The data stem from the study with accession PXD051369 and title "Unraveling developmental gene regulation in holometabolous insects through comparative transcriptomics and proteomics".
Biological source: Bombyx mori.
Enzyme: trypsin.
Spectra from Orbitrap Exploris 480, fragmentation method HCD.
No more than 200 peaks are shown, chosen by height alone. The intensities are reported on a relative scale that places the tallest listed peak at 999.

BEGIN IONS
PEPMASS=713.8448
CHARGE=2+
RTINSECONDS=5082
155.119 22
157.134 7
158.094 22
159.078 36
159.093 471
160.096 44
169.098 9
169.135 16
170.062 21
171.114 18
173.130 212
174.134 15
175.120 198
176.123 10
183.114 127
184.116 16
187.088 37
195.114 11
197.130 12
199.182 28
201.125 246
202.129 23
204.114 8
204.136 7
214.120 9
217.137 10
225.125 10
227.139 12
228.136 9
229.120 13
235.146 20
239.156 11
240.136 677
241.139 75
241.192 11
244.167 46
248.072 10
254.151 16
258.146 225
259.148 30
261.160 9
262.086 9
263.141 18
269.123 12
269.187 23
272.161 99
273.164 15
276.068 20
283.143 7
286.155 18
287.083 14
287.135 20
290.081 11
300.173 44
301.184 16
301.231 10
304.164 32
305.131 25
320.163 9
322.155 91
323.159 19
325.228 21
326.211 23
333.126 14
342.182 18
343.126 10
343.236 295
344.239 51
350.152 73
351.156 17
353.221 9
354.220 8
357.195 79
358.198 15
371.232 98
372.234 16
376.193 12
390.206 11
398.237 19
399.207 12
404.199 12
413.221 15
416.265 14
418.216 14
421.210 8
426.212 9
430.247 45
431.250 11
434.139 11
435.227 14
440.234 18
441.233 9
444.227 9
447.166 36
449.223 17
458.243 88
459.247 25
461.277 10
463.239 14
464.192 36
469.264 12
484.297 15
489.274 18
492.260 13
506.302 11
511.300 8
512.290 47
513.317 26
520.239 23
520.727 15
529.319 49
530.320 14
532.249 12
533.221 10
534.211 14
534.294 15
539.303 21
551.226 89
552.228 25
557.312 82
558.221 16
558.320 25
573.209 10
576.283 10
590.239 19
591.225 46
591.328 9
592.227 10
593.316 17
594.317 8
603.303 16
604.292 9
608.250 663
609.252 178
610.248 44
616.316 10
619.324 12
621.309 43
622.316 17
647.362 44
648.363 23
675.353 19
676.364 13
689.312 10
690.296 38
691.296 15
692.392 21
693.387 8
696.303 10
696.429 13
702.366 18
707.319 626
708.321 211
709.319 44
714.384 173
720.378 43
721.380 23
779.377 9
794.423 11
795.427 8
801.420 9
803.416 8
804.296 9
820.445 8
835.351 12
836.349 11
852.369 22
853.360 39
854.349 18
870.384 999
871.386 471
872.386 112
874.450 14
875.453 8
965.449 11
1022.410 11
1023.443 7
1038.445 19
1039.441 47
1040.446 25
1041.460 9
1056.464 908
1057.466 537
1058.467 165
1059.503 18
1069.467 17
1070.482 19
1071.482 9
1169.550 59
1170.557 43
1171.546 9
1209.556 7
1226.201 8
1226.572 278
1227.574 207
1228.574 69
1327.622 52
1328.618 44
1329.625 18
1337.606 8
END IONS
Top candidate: VTGLWYVGSC[Carbamidomethyl]ER
Assignment confidence: confident
Formula: C63H95N17O19S
Theoretical neutral mass: 1425.6711 Da
Mass error: +2.8 ppm
Share of listed intensity explained: 85%
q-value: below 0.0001
From protein: FYVE-type domain-containing protein (A0A8R2LUL6)
Protein positions: 253-264
Measured neutral mass: 1425.675 Da
Order taken from the database: none
Peak labels: 175.120 is y1; 304.164 is y2; 464.192 is y3; 551.226 is y4; 608.250 is y5; 707.319 is y6; 870.384 is y7; 1056.464 is y8; 1169.550 is y9; 1226.572 is y10; 1327.622 is y11; 201.125 is b2; 258.146 is b3; 371.232 is b4; 557.312 is b5; 720.378 is b6; 158.094 is y1-NH3; 286.155 is y2-H2O; 287.135 is y2-NH3; 447.166 is y3-NH3; 533.221 is y4-H2O; 590.239 is y5-H2O; 591.225 is y5-NH3; 689.312 is y6-H2O; 690.296 is y6-NH3; 852.369 is y7-H2O; 853.360 is y7-NH3; 1038.445 is y8-H2O; 1039.441 is y8-NH3; 183.114 is b2-H2O; 240.136 is b3-H2O; 353.221 is b4-H2O; 539.303 is b5-H2O; 702.366 is b6-H2O; 173.130 is a2; 343.236 is a4; 529.319 is a5; 159.078 is int TG; 171.114 is int GL; 235.146 is int YV-CO; 248.072 is int SC[Carbamidomethyl]; 254.151 is int TGL-H2O; 262.086 is int C[Carbamidomethyl]E-CO; 263.141 is int YV; 272.161 is int TGL; 290.081 is int C[Carbamidomethyl]E; 300.173 is int LW; 320.163 is int YVG; 322.155 is int WY-CO; 350.152 is int WY; 357.195 is int GLW; 434.139 is int GSC[Carbamidomethyl]E; 449.223 is int WYV; 458.243 is int TGLW; 463.239 is int LWY; 159.093 is imm. W; 160.096 is imm. W isotope; 174.134 is a2 isotope; 176.123 is y1 isotope; 184.116 is b2-H2O isotope; 202.129 is b2 isotope; 241.139 is b3-H2O isotope; 259.148 is b3 isotope; 273.164 is int TGL isotope; 323.159 is int WY-CO isotope; 344.239 is a4 isotope; 351.156 is int WY isotope; 358.198 is int GLW isotope; 372.234 is b4 isotope; 459.247 is int TGLW isotope; 530.320 is a5 isotope; 552.228 is y4 isotope; 558.320 is b5 isotope; 592.227 is y5-NH3 isotope; 609.252 is y5 isotope; 691.296 is y6-NH3 isotope; 708.321 is y6 isotope; 709.319 is y6 2nd isotope; 721.380 is b6 isotope; 871.386 is y7 isotope; 872.386 is y7 2nd isotope; 1040.446 is y8-NH3 isotope; 1057.466 is y8 isotope; 1058.467 is y8 2nd isotope; 1170.557 is y9 isotope; 1227.574 is y10 isotope; 1228.574 is y10 2nd isotope; 1328.618 is y11 isotope; 1329.625 is y11 2nd isotope